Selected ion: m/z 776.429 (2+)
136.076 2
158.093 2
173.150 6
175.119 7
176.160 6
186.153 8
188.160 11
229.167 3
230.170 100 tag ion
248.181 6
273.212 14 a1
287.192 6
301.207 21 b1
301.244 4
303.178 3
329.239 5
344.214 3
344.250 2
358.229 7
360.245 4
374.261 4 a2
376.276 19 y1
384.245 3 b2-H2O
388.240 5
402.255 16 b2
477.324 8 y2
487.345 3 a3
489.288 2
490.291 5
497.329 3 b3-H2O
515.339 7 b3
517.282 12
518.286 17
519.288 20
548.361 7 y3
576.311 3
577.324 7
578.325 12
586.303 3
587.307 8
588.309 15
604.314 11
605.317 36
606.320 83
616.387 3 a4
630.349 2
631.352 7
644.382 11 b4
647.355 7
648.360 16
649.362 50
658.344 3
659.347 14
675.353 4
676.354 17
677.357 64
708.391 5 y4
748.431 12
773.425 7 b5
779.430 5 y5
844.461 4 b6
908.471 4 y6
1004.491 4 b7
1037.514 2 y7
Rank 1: [TMT6plex]-ATLEEAC[Carbamidomethyl]ATK[TMT6plex]
Estimated confidence: firm, 99%
PTMs: a TMT 6/10/11-plex tag on the N-terminus, carbamidomethylation on C7 and a TMT 6/10/11-plex tag on K10
Theoretical neutral mass: 1550.8380 Da
Backbone bonds with an ion: 9 of 9
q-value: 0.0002

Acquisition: This one is from Emiliania huxleyi. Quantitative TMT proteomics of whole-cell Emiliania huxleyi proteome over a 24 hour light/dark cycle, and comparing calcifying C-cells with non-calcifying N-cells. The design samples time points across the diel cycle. Cleavage enzyme: trypsin. Precursors were fragmented using HCD; instrument: Q Exactive HF.